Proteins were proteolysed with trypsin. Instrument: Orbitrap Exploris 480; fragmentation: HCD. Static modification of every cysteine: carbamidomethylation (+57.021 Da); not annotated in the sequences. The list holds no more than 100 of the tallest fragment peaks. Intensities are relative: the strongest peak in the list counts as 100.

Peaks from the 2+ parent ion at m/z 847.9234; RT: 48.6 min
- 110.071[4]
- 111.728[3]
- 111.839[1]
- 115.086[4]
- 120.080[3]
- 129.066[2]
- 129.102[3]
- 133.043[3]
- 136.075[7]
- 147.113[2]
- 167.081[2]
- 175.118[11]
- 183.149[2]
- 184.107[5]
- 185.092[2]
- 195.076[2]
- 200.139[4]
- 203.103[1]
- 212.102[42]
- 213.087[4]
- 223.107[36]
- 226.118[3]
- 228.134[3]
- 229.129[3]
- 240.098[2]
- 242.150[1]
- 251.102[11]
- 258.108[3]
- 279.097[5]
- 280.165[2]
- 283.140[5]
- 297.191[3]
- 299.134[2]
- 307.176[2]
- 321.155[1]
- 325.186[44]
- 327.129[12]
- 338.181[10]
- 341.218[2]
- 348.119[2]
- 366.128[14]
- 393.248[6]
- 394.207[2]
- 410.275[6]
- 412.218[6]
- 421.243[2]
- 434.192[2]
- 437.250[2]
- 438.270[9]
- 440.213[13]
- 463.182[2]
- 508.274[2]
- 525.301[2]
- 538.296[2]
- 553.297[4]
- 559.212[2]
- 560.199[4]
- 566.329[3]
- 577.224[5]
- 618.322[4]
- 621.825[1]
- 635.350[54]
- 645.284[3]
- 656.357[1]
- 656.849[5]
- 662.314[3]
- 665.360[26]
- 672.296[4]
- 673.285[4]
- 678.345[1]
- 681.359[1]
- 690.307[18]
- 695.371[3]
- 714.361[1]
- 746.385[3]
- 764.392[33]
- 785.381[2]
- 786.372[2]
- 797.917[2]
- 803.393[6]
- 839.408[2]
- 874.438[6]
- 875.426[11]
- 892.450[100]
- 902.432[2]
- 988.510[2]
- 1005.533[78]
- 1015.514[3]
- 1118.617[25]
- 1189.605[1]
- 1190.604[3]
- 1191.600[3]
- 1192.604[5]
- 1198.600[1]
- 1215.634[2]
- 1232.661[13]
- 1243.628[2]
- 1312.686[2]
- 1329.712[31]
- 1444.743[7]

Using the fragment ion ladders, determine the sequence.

With a charge of 2+, the precursor at m/z 847.9234 amounts to 1693.832 Da as a neutral molecule.

y series from the C-terminal end, starting value H2O + H+ (19.018):
y1 175.118: +156.100 = R
y2 338.181: +163.063 = Y
y3 437.250: +99.069 = V
y4 538.296: +101.046 = T
y5 635.350: +97.054 = P
y6 764.392: +129.042 = E
y7 892.450: +128.058 = Q
y8 1005.533: +113.083 = L/I
y9 1118.617: +113.084 = L/I
y10 1232.661: +114.044 = N
y11 1329.712: +97.051 = P
y12 1444.743: +115.031 = D
The last y ion falls 250.10 short of MH+, which corresponds to a gap that may be S + Y (this step gives no order)

b ladder, starting at 1.007 for a proton, read from the N-terminus:
b2 251.102: +250.095 = a gap that may be S + Y (this step gives no order)
b3 366.128: +115.026 = D
b4 463.182: +97.054 = P
b5 577.224: +114.042 = N
b6 690.307: +113.083 = L/I
b7 803.393: +113.086 = L/I

That gives <250.095>DPNLLQEPTVYR; these steps do not settle the rest. L = Leu or Ile.

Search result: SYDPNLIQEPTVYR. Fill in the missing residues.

SY weighs 250.095, for the gap of 250.095.
Whole peptide: calculated 1693.831 Da, measured 1693.832.

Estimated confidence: 0.99
Annotation:
ion	m/z
y7	892.45
y8	1005.53
y5	635.35
PNL internal	325.19
PN internal	212.10
a2	223.11
y6	764.39
y11	1329.71
y11++	665.36
y9	1118.62
b6	690.31
b3	366.13
y10	1232.66
DPNL internal	440.21
DPN internal	327.13
y7-NH3	875.43
b2	251.10
y1	175.12
y2	338.18
PNLI internal	438.27
y12	1444.74
Imm-Y	136.08
b7	803.39
y7-H2O	874.44
YD internal	279.10
y11-NH3++	656.85
PN-CO internal	184.11
b5	577.22
b6-NH3	673.29
b6-H2O	672.30
NL-CO internal	200.14
DP internal	213.09
b5-NH3	560.20
y5-NH3	618.32
PNLIQ internal	566.33
PNLIQE internal	695.37
NL internal	228.13
QE internal	258.11
a6	662.31
y6-H2O	746.39
y10-NH3	1215.63
y3	437.25
DP-CO internal	185.09
y11-NH3	1312.69
b4	463.18
b5-H2O	559.21
precursor-NH3++	839.41
NLI internal	341.22
b3-H2O	348.12
y4	538.30
QE-H2O internal	240.10
b7-NH3	786.37
b7-H2O	785.38
y8-NH3	988.51
y12-NH3++	714.36
IQ internal	242.15
y2-NH3	321.16
y11-H2O++	656.36